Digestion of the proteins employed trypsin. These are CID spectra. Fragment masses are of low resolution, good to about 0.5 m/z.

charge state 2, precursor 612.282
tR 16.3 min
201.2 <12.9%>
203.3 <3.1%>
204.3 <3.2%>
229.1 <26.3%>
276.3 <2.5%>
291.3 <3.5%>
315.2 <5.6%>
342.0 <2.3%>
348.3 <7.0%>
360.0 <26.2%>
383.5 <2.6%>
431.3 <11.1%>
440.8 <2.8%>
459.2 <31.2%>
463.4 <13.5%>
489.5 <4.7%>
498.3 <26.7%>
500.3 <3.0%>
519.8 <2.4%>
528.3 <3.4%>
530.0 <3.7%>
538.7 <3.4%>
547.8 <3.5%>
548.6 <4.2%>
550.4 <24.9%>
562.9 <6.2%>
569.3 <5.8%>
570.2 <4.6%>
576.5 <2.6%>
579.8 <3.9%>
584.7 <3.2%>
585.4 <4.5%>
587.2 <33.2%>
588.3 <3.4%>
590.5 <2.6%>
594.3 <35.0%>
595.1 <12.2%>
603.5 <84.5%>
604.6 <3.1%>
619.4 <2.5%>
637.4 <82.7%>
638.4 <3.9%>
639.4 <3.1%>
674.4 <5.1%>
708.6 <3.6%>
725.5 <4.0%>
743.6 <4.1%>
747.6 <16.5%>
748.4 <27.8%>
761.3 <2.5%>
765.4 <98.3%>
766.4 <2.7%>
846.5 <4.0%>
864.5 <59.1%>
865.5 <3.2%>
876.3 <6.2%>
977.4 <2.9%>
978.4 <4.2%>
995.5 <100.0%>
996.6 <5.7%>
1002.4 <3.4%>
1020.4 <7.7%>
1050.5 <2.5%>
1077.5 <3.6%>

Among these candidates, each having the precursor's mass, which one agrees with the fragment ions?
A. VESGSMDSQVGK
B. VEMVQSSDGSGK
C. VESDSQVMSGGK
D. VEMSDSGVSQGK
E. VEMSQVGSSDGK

Choice B (VEMVQSSDGSGK). The number of matched b and y ions is 8 for A, 21 for B, 10 for C, 9 for D and 11 for E.

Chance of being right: 0.99
Explained peaks:
| m/z | ion |
|---|---|
| 201.2 | a(2) |
| 204.3 | y(2) |
| 229.1 | b(2) |
| 291.3 | y(3) |
| 348.3 | y(4) |
| 360.0 | b(3) |
| 431.3 | a(4) |
| 459.2 | b(4) |
| 463.4 | y(5) |
| 498.3 | y(10)++ |
| 550.4 | y(6) |
| 569.3 | b(5)-H2O |
| 587.2 | b(5) |
| 588.3 | b(5) 13C |
| 603.5 | p-H2O++ |
| 619.4 | y(7)-H2O |
| 637.4 | y(7) |
| 638.4 | y(7) 13C |
| 674.4 | b(6) |
| 748.4 | y(8)-NH3 |
| 761.3 | b(7) |
| 765.4 | y(8) |
| 766.4 | y(8) 13C |
| 846.5 | y(9)-H2O |
| 864.5 | y(9) |
| 865.5 | y(9) 13C |
| 876.3 | b(8) |
| 977.4 | y(10)-H2O |
| 978.4 | y(10)-NH3 |
| 995.5 | y(10) |
| 996.6 | y(10) 13C |
| 1002.4 | b(10)-H2O |
| 1020.4 | b(10) |
| 1077.5 | b(11) |